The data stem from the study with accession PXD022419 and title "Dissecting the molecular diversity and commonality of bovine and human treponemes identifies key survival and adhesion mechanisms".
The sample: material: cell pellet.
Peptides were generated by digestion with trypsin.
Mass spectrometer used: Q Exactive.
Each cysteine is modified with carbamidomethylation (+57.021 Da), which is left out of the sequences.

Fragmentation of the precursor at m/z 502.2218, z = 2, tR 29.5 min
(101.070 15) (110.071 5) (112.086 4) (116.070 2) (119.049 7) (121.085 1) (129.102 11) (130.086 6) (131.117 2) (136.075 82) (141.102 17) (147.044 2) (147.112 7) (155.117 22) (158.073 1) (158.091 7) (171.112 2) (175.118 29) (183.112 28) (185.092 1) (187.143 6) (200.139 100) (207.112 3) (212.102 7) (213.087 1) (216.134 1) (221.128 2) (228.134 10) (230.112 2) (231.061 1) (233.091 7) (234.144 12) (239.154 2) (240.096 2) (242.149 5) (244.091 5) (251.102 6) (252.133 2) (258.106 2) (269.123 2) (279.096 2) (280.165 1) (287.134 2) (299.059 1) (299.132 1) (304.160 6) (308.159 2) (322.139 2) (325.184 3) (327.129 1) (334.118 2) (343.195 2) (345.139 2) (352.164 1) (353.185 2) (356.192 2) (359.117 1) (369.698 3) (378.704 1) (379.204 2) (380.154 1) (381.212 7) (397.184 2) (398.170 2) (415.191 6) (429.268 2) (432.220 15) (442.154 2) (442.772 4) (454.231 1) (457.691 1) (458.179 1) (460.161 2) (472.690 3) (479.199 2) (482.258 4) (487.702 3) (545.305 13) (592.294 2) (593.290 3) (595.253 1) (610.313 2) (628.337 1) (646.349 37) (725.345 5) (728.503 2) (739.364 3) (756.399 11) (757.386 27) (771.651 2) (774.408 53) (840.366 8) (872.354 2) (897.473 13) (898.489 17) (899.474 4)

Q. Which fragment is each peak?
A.
y1	147.112
y2	234.144
y3	381.212
y4	482.258
y5	610.313
y6	725.345
y7	840.366
b2	279.096
y1-H2O	129.102
y1-NH3	130.086
y2-H2O	216.134
y5-NH3	593.290
a2	251.102
imm. Q	101.070
imm. Y	136.075

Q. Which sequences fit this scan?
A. YDDQTFSK
Estimated probability: 99%
Likely co-fragmented peptide: NIQTLQER (2+), giving y1 175.118, b2 228.134, y2 304.160, b3 356.192, y3 432.220, y4 545.305, y5 646.349, y6 774.408